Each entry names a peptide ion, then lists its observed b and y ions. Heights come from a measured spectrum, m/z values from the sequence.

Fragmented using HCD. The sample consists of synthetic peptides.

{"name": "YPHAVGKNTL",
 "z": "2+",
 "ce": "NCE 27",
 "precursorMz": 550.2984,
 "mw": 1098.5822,
 "peak_list": {"839.473": [7, "y8"],"753.404": [2, "b7"],"702.414": [7, "y7"],"631.377": [7, "y6"],"568.288": [2, "b5"],"532.309": [4, "y5"],"484.751": [6, "b9²⁺"],"469.219": [2, "b4"],"468.767": [11, "y9²⁺"],"434.227": [1, "b8²⁺"],"420.240": [100, "y8²⁺"],"398.182": [5, "b3"],"261.123": [3, "b2"],"233.150": [3, "y2"]}}

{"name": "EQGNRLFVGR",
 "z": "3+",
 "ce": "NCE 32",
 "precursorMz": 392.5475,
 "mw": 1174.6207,
 "peak_list": {"591.361": [13, "y5"],"523.796": [12, "y9²⁺"],"478.277": [36, "y4"],"459.767": [100, "y8²⁺"],"431.256": [8, "y7²⁺"],"374.235": [8, "y6²⁺"],"331.209": [40, "y3"],"232.140": [22, "y2"],"175.119": [25, "y1"]}}

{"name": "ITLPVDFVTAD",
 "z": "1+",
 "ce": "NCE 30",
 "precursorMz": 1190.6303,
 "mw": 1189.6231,
 "peak_list": {"986.556": [11, "b9"],"976.499": [20, "y9"],"885.508": [20, "b8"],"863.415": [100, "y8"],"786.440": [36, "b7"],"639.371": [35, "b6"],"552.266": [11, "y5"],"524.344": [20, "b5"],"405.198": [9, "y4"],"306.130": [34, "y3"],"215.139": [32, "b2"],"205.082": [7, "y2"]}}

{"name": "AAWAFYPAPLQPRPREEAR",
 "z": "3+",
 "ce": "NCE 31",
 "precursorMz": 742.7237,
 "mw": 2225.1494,
 "peak_list": {"1042.545": [3, "y17²⁺"],"991.008": [2, "b17²⁺"],"949.505": [26, "y16²⁺"],"913.987": [40, "y15²⁺"],"840.452": [39, "y14²⁺"],"758.921": [100, "y13²⁺"],"710.394": [4, "y12²⁺"],"674.876": [5, "y11²⁺"],"547.266": [7, "b5"],"504.241": [1, "y4"],"400.198": [16, "b4"],"329.161": [25, "b3"],"246.156": [8, "y2"],"175.119": [7, "y1"],"143.081": [2, "b2"]}}

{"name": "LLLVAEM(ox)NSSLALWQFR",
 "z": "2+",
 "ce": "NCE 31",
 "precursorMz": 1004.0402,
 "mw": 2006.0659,
 "peak_list": {"1568.753": [28, "y13"],"1368.673": [28, "y11"],"1221.637": [44, "y10"],"1107.595": [28, "y9"],"1020.562": [28, "y8"],"900.486": [17, "b8"],"890.956": [39, "y15²⁺"],"820.446": [39, "y6"],"749.409": [28, "y5"],"636.325": [39, "y4"],"450.246": [33, "y3"],"340.259": [83, "b3"],"322.187": [28, "y2"],"227.175": [100, "b2"],"175.119": [50, "y1"]}}

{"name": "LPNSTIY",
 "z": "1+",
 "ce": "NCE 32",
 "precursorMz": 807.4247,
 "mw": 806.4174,
 "peak_list": {"694.341": [43, "y6"],"626.351": [30, "b6"],"513.267": [100, "b5"],"412.219": [40, "b4"],"325.187": [60, "b3"],"295.165": [13, "y2"],"211.144": [43, "b2"],"182.081": [4, "y1"]}}

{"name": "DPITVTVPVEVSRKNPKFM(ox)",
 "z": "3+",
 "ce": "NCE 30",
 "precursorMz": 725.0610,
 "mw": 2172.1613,
 "peak_list": {"1447.773": [19, "y12"],"1350.720": [2, "y11"],"1251.651": [2, "y10"],"1023.540": [2, "y8"],"981.048": [10, "y17²⁺"],"924.506": [82, "y16²⁺"],"873.982": [51, "y15²⁺"],"824.448": [72, "y14²⁺"],"818.457": [1, "b15²⁺"],"773.924": [22, "y13²⁺"],"724.390": [100, "y12²⁺"],"675.864": [1, "y11²⁺"],"652.312": [4, "y5"],"627.335": [4, "b6"],"626.329": [3, "y10²⁺"],"561.808": [2, "y9²⁺"],"538.269": [17, "y4"],"526.287": [6, "b5"],"427.219": [27, "b4"],"326.171": [36, "b3"],"313.122": [8, "y2"],"213.087": [40, "b2"],"166.053": [17, "y1"]}}